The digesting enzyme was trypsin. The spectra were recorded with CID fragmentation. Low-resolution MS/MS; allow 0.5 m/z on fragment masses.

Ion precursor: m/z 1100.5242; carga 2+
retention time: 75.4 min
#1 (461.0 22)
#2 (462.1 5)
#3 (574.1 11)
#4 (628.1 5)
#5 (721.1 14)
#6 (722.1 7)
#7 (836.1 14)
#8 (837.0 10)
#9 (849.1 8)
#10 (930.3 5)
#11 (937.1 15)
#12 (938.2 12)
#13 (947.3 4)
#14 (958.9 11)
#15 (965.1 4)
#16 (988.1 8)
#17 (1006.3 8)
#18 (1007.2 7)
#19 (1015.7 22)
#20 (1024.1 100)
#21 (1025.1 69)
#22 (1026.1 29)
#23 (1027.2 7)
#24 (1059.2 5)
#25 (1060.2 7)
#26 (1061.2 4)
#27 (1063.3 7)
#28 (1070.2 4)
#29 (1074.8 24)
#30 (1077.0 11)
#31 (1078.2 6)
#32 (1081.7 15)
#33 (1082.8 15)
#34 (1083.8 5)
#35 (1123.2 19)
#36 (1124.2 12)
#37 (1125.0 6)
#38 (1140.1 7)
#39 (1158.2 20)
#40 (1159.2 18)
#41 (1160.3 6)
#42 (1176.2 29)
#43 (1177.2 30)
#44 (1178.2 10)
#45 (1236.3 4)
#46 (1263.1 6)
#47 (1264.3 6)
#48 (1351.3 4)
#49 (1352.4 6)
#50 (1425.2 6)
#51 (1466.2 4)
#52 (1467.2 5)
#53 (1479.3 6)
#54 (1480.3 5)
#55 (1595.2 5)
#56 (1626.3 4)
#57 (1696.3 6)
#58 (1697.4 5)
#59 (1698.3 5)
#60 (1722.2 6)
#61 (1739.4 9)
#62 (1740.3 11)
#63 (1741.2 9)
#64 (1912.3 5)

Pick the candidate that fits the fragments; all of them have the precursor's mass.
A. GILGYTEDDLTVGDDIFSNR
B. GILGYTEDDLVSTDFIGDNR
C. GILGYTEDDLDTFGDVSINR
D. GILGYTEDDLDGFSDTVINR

B
How many b and y ions does each candidate match? 12 for A, 21 for B, 11 for C and 11 for D.

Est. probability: 0.99
Assignments: 461.0: y4 | 462.1: y4 isotope | 574.1: y5 | 721.1: y6 | 722.1: y6 isotope | 836.1: y7 | 837.0: y7 isotope | 849.1: b8 | 930.3: y16++ | 937.1: y8 | 958.9: y17++ | 1015.7: y18++ | 1024.1: y9 | 1025.1: y9 isotope | 1059.2: b10-H2O | 1077.0: b10 | 1078.2: b10 isotope | 1123.2: y10 | 1124.2: y10 isotope | 1158.2: b11-H2O | 1159.2: b11-H2O isotope | 1176.2: b11 | 1236.3: y11 | 1351.3: y12 | 1479.3: b14 | 1480.3: b14 isotope | 1626.3: b15 | 1696.3: y15 | 1697.4: y15 isotope | 1739.4: b16 | 1740.3: b16 isotope